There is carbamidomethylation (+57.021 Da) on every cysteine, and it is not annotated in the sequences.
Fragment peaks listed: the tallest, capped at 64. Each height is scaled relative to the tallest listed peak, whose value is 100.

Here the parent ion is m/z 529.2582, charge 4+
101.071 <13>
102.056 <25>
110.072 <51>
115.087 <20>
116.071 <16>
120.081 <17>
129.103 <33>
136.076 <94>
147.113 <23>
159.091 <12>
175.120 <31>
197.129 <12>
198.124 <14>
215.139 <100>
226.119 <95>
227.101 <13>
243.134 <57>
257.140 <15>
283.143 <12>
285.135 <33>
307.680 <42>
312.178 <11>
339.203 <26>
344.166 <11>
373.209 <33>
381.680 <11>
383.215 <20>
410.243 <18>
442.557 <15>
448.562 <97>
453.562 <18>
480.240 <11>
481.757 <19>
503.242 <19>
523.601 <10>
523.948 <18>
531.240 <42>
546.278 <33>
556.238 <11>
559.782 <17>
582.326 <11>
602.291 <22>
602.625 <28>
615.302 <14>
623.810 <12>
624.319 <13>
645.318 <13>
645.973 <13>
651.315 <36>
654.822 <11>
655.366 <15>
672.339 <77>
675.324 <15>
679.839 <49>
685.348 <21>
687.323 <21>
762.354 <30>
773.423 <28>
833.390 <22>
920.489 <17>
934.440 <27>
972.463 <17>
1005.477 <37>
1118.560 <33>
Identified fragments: y1 (175.120) | y12^2 (679.839) | y12^3 (453.562) | b5 (531.240) | y2-NH3 (344.166) | imm. Q (101.071) | imm. E (102.056) | imm. W (159.091)
Top hit: KEASDPQPEDVDGGLKSWR
Probability: 60%
Could also be: other [40%]
Precursor neutral mass: 2113.004 Da
Further peaks fit a co-eluting peptide: LEPQIATASEYAHR [z=3] - b2 (243.134) | y2 (312.178) | y3 (383.215) | y4 (546.278) | y5 (675.324) | y6 (762.354) | y7 (833.390) | y8 (934.440) | y9 (1005.477) | y10 (1118.560)

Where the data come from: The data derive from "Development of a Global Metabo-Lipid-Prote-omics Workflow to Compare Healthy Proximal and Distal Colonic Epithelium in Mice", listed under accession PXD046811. The sample was obtained from Mus musculus. Peptides were produced with trypsin as the protease. Acquired on Q Exactive HF-X with HCD.